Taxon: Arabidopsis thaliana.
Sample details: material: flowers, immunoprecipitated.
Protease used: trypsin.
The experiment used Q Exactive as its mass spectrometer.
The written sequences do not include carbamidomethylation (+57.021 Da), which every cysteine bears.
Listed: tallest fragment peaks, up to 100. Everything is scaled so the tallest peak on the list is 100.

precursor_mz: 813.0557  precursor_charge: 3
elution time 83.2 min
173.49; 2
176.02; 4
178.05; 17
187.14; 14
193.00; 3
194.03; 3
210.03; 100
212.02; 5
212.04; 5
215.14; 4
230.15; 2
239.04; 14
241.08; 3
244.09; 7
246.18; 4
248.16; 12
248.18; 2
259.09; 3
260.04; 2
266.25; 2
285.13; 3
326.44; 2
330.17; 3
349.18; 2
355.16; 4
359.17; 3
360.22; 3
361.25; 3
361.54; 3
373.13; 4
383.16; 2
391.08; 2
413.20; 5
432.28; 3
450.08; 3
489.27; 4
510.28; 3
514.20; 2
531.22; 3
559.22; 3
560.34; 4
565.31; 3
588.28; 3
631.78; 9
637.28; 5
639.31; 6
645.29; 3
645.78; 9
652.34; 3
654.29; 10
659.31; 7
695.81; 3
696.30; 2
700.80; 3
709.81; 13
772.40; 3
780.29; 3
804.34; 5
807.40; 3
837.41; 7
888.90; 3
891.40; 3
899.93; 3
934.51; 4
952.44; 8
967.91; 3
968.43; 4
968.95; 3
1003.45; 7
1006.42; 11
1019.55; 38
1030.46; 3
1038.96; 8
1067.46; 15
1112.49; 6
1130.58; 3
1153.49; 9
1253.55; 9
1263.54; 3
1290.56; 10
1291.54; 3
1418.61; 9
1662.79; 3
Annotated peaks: y2 +TK (248.16); y3 +I (361.25); y4 +A (432.28); y6 +GA (560.34); y10 (1019.55); y10(2+) (510.28); y16(2+) (899.93); b2 +TL (215.14); b3 +D (330.17); b6 +TAH (639.31); b8 +HD (891.40); b9 +D (1006.42); b10 +F (1153.49); b11 +H (1290.56); b11(2+) (645.78); b12 +Q (1418.61); b12(2+) (709.81); b15(2+) +PNF (888.90); b17(2+) +TG (967.91); b18(2+) +A (1003.45); b19(2+) +A (1038.96); y2-H2O (230.15); y11-NH3 (1130.58); y11-H2O(2+) (565.31); b4-H2O (413.20); b12-H2O(2+) (700.80); b19-NH3(2+) (1030.46); a2 (187.14); parent-NH3(3+) (807.40); internal PNF (359.17); internal PNFTGA (588.28)
Match: TLDTAHHDDFHQPNFTGAAITK
Confidence: 99%
Other contenders: n/a
PTMs: none | Elemental formula: C107H157N31O35 | Theoretical neutral mass: 2436.1458 Da | Matched intensity: 38% | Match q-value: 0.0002 | Precursor neutral mass: 2436.145 Da | Residues the ladder does not order: T1-L2, T4-H6, H7-D8, P13-F15, T21-K22
Probably mixed in: GGEEWDDGGAYENVK (2+, m/z 813.34): b3 (244.09); y2 (246.18); y3 (360.22); b4 (373.13); y4 (489.27); b5 (559.22); y5 (652.34); y8 (837.41); y9 (952.44); y10 (1067.46); y11 (1253.55)